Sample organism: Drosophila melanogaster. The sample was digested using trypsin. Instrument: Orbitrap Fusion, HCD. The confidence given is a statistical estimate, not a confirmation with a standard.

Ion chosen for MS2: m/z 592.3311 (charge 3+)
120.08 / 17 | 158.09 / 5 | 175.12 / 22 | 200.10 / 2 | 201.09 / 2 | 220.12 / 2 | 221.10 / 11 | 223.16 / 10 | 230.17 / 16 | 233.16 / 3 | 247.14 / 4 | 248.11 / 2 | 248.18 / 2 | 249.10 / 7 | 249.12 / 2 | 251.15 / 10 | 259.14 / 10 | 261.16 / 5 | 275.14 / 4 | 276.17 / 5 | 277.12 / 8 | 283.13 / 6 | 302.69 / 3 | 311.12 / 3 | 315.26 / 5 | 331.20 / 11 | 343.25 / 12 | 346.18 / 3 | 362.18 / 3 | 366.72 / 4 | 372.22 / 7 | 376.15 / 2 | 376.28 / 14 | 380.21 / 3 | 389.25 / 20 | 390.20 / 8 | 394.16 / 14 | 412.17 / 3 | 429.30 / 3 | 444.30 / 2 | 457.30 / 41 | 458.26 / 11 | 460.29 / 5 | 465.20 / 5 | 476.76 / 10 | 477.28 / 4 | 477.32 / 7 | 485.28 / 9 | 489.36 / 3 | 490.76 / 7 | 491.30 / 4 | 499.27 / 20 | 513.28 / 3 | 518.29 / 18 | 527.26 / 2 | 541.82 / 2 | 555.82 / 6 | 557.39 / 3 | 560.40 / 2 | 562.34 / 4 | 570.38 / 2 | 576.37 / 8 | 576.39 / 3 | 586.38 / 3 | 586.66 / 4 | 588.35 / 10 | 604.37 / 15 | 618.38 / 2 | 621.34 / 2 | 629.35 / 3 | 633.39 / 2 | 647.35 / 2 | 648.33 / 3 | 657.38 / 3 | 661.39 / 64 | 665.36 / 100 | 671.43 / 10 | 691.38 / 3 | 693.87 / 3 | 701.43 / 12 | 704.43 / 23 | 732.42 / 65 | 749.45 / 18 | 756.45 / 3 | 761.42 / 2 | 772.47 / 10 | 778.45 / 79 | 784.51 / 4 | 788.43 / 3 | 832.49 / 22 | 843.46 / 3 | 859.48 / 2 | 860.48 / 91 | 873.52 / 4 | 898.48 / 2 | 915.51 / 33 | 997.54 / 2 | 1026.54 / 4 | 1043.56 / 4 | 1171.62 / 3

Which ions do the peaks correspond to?
| m/z | ion |
|---|---|
| 175.12 | y1 +R |
| 276.17 | y2 +T |
| 389.25 | y3 +L |
| 518.29 | y4 +E |
| 665.36 | y5 +F |
| 778.45 | y6 +L |
| 915.51 | y7 +H |
| 458.26 | y7++ |
| 1043.56 | y8 +Q |
| 1171.62 | y10 +GA |
| 343.25 | b1 +(tmt)-L |
| 457.30 | b2 +N |
| 604.37 | b3 +F |
| 661.39 | b4 +G |
| 732.42 | b5 +A |
| 860.48 | b6 +Q |
| 997.54 | b7 +H |
| 499.27 | b7++ |
| 555.82 | b8++ +L |
| 629.35 | b9++ +F |
| 693.87 | b10++ +E |
| 158.09 | y1-NH3 |
| 259.14 | y2-NH3 |
| 372.22 | y3-NH3 |
| 647.35 | y5-H2O |
| 648.33 | y5-NH3 |
| 761.42 | y6-NH3 |
| 898.48 | y7-NH3 |
| 1026.54 | y8-NH3 |
| 513.28 | y8-H2O++ |
| 843.46 | b6-NH3 |
| 490.76 | b7-NH3++ |
| 315.26 | a1 |
| 429.30 | a2 |
| 576.37 | a3 |
| 633.39 | a4 |
| 704.43 | a5 |
| 832.49 | a6 |
| 586.66 | precursor-NH3+++ |
| 200.10 | internal AQ |
| 223.16 | internal HL-CO |
| 233.16 | internal LF-CO |
| 249.12 | internal FE-CO |
| 251.15 | internal HL |
| 261.16 | internal LF |
| 277.12 | internal FE |
| 390.20 | internal LFE |
| 527.26 | internal HLFE |
| 120.08 | imm. F |
| 230.17 | whole tag |

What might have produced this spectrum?
#1 (tmt)-LNFGAQHLFELTR | 0.99

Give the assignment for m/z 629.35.
Assignment for m/z 629.35: b9++, i.e. the first 9 residues (LNFGAQHLF), charge 2+.

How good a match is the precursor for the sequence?
Calc. m/z 592.3316, error -0.8 ppm.

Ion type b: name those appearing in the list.
b1, b2, b3, b4, b5, b6, b7, b8, b9 and b10.